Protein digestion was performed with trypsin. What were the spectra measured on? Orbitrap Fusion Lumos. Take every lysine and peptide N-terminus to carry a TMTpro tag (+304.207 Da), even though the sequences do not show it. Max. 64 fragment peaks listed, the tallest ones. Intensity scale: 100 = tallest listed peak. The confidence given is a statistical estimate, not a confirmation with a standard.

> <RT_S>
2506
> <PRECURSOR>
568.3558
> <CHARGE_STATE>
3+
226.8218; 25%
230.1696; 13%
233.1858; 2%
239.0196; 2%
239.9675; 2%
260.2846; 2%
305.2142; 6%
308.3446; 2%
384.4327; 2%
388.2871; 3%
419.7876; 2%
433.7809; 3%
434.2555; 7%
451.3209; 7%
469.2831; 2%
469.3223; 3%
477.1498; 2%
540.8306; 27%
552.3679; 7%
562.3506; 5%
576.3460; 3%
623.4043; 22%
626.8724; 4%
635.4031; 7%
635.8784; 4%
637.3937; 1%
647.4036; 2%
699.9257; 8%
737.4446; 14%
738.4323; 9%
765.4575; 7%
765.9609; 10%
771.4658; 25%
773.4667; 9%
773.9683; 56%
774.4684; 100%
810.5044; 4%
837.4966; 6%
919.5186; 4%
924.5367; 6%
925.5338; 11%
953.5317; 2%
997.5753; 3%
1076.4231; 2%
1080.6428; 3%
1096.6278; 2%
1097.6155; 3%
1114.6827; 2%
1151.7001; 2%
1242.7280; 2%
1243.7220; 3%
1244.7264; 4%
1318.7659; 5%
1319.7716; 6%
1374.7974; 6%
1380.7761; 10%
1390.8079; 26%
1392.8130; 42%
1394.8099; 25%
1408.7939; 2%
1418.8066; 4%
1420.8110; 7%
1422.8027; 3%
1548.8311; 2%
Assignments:
- intact tag, 305.2142
- b2^2+, 433.7809
- b1, 434.2555
- y1, 451.3209
- b4^2+, 540.8306
- y2, 552.3679
- prec-18^3+, 562.3506
- b5^2+, 576.3460
- y3, 623.4043
- b6^2+, 626.8724
- y6^2+, 635.4031
- y4, 738.4323
- y5, 837.4966
- b4, 1080.6428
- b5, 1151.7001
Best match: EKVDATK
Match confidence: 99%
Could also be: none
Molecular formula: C57[13C]21H134N12[15N]6O22
Monoisotopic mass: 1702.0447 Da
Share of listed intensity explained: 20%
Backbone bonds with an ion: 6 of 6
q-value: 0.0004